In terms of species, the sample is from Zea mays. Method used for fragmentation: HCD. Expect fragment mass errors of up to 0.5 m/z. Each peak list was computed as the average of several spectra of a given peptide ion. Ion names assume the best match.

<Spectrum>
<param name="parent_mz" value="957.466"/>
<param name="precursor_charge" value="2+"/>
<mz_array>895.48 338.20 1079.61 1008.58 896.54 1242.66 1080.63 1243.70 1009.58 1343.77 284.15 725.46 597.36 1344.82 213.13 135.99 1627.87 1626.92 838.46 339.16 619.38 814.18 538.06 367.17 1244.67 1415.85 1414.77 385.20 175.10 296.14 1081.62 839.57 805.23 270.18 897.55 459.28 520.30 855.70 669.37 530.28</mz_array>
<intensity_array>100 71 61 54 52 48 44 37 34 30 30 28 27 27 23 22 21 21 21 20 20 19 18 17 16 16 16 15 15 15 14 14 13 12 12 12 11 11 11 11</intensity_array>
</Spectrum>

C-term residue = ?
Arginine, i.e. R.

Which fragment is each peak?
135.99: imm Y | 175.10: y1 | 270.18: b3-H2O | 338.20: y2 | 367.17: b4-H2O | 385.20: b4 | 597.36: y5 | 725.46: y6 | 814.18: y15²⁺ | 838.46: y7 | 839.57: y7 13C | 855.70: y16-H2O²⁺ | 895.48: y8 | 896.54: y8 13C | 1008.58: y9 | 1009.58: y9 13C | 1079.61: y10 | 1080.63: y10 13C | 1242.66: y11 | 1243.70: y11 13C | 1343.77: y12 | 1344.82: y12 13C | 1414.77: y13 | 1415.85: y13 13C | 1626.92: y15 | 1627.87: y15 13C

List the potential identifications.
VSTPDATYALGLQGSDYR, 0.99

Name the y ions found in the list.
y1, y2, y5, y6, y7, y8, y9, y10, y11, y12, y13 and y15.

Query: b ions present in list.
b4.

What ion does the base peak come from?
For m/z 895.48, the assignment is y8: the last 8 residues (GLQGSDYR), charge 1+.